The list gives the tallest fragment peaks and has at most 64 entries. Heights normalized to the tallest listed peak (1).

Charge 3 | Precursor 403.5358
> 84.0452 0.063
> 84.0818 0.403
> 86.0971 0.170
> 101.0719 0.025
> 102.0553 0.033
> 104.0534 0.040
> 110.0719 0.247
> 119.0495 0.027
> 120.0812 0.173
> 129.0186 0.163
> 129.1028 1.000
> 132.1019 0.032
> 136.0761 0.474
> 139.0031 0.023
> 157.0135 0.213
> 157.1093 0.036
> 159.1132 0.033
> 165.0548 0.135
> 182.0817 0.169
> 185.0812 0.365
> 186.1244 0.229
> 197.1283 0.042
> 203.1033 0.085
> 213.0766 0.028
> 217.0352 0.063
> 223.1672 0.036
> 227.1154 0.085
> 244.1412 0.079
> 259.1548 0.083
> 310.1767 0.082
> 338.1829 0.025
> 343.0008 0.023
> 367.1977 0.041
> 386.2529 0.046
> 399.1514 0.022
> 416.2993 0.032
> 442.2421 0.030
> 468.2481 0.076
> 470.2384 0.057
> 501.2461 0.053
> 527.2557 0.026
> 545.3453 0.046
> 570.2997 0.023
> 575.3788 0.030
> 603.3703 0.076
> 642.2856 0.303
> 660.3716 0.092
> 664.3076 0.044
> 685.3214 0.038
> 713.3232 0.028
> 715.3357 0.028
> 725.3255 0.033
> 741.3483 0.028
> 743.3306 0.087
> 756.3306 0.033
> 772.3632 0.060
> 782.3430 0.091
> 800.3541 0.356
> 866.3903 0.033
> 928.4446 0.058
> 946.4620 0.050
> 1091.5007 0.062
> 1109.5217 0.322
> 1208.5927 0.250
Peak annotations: 84.0452: imm(E-H2O); 84.0818: imm(K-NH3); 102.0553: imm(E); 136.0761: imm(Y); 159.1132: a2; 182.0817: y1; 310.1767: y2; 367.1977: y3; 468.2481: y4; 741.3483: b7; 866.3903: y8; 1109.5217: y10; 1208.5927: precursor
Sequence: VSRPEGDTGKY (0.99)
Mods: none | Calculated monoisotopic mass: 1207.5833 Da | Error: +1.9 ppm | Share of listed intensity explained: 28% | Cleavages seen: 6 of 10 | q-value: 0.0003 | Protein match: Beta-1,4-galactosyltransferase 5 (B4GALT5, O43286) | Position in protein: 314-324 | Species: Homo sapiens

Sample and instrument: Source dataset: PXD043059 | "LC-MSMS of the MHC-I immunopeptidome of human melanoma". organism=Homo sapiens. No protease step here; the peptides were measured undigested. Instrument | orbitrap.